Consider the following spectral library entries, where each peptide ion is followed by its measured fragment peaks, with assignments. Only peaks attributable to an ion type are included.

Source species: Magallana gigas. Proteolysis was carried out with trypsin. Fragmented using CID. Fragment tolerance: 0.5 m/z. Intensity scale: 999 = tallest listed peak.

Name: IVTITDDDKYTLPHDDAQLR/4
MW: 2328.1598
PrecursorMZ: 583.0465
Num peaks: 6
213.17 22 b(2)
524.90 97 y(13)^3+
563.23 29 y(14)^3+
635.32 63 y(16)^3+
706.72 999 y(18)^3+
739.63 41 y(19)^3+
Match confidence: 99%

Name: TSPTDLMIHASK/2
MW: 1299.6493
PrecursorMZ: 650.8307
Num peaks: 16
442.30 34 y(4)
548.02 81 y(10)-H2O^2+
555.42 26 y(5)
557.07 999 y(10)^2+
600.61 37 y(11)^2+
642.02 152 p-H2O^2+
686.38 34 y(6)
687.43 11 y(6) iso1
799.43 33 y(7)
800.56 13 y(7) iso1
859.39 12 b(8)
914.53 21 y(8)
915.51 11 y(8) iso1
996.50 22 b(9)
1112.53 42 y(10)
1113.68 22 y(10) iso1
Match confidence: 99%